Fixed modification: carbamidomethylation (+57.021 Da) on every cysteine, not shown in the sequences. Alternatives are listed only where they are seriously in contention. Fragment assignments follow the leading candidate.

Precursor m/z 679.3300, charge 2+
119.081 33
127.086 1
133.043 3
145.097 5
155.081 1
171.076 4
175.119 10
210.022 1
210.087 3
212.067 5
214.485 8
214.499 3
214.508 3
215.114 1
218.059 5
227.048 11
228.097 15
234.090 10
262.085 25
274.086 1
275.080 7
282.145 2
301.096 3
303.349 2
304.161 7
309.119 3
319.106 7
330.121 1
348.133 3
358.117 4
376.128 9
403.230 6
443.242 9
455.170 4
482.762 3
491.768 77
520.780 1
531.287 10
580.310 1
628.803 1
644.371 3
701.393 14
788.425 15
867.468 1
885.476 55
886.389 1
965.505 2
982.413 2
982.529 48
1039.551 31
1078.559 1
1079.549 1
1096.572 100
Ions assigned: 175.119 is y1; 304.161 is y2; 403.230 is y3; 531.287 is y4; 644.371 is y5; 701.393 is y6; 885.476 is y8; 443.242 is y8^2+; 982.529 is y9; 491.768 is y9^2+; 1039.551 is y10; 1096.572 is y11; 628.803 is y12^2+; 262.085 is b2; 319.106 is b3; 376.128 is b4; 867.468 is y8-18; 965.505 is y9-17; 482.762 is y9-18^2+; 1078.559 is y11-18; 1079.549 is y11-17; 301.096 is b3-18; 358.117 is b4-18; 455.170 is b5-18; 234.090 is a2; 348.133 is a4; 127.086 is int(GP-28); 155.081 is int(GP); 218.059 is int(CG); 275.080 is int(CGG); 282.145 is int(PP(+15.99)A); 580.310 is int(PP(+15.99)AGIQ); 133.043 is immonium C(cam)
Peptide: TCGGPP(+15.99)AGIQVER (low)

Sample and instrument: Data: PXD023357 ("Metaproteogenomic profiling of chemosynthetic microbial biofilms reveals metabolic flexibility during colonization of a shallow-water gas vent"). Recorded for this sample: organism: microbial mat metagenome (Epsilon- and Gammaproteobacteria); material: filamentous microbial biofilm; setting: shallow-water marine gas vent, about 3 m depth; extract: total protein, Laemmli buffer and urea, in-gel trypsin digest; method: label-free nanoLC-MS/MS, C18, Q Exactive HF, data-dependent acquisition. Digested with trypsin.